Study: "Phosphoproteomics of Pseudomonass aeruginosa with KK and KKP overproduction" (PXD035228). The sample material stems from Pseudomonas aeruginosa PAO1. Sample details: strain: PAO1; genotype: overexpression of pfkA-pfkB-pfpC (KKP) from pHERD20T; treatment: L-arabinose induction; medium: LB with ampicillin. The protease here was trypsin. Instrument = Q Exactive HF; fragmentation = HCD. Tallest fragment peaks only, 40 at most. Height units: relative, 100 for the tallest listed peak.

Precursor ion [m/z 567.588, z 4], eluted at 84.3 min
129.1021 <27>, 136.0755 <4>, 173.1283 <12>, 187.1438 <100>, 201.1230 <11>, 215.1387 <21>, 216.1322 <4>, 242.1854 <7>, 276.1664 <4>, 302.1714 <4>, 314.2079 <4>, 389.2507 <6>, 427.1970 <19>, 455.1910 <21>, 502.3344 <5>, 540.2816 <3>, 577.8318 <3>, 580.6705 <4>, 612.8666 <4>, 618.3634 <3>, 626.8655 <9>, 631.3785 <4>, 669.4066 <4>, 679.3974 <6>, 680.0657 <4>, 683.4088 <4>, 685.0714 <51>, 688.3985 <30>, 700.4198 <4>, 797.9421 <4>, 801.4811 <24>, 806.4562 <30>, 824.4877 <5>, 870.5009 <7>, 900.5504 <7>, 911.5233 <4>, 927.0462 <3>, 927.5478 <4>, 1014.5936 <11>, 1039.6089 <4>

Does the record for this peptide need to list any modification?
No modifications to list.

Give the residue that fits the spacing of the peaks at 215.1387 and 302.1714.
It works out to 87.0327, which fits serine (S) (residue mass 87.0320).

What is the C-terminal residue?
Arginine [R].

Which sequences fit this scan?
TLSIIKPDAVSKNVIGEILTR
Reliability: very high

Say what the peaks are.
173.1283 -> LS-28 internal, 187.1438 -> a2, 201.1230 -> LS internal, 215.1387 -> b2, 216.1322 -> SK internal, 242.1854 -> IK internal, 276.1664 -> y2, 302.1714 -> b3, 314.2079 -> LSI internal, 389.2507 -> y3, 502.3344 -> y4, 580.6705 -> y16^3, 618.3634 -> y17^3, 631.3785 -> y5, 685.0714 -> y19^3, 688.3985 -> y6, 700.4198 -> y13^2, 797.9421 -> y15-17^2, 801.4811 -> y7, 806.4562 -> y15^2, 870.5009 -> y16^2, 900.5504 -> y8, 927.0462 -> y17^2, 927.5478 -> y17^2 isotope, 1014.5936 -> y9

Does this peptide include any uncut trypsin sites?
Cleavage did not occur after K12; the total is 1.

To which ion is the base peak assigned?
The m/z 187.1438 peak is a2, meaning the first 2 residues (TL), charge 1+, minus CO.